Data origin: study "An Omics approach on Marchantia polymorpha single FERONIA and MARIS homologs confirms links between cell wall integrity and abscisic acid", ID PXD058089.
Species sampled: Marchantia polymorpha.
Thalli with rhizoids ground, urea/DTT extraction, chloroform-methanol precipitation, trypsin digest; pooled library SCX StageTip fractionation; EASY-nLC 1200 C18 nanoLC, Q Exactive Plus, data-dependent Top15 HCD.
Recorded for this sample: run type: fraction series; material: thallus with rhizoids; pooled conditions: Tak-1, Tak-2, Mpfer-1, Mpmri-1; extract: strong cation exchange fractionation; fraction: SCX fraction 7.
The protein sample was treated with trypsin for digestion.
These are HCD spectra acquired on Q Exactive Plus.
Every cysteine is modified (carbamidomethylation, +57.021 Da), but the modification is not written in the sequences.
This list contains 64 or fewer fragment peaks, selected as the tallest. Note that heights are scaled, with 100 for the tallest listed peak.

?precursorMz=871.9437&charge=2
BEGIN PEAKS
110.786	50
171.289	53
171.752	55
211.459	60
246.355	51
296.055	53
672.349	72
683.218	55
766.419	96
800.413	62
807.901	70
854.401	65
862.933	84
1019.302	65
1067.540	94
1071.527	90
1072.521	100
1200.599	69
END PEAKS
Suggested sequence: KEDGIKEEAAPVEEAK (0.90)
Modified residues: none
Chemical formula: C74H123N19O29
Theoretical neutral mass: 1741.8734 Da
Precursor error: -0.3 ppm
Backbone bonds with an ion: 5 of 15
Measured neutral mass: 1741.873 Da
Ion assignments: 672.349 [y6+], 800.413 [b7+], 807.901 [y15++], 862.933 [p-H2O++], 1071.527 [b10+], 1072.521 [y10+], 1200.599 [y11+]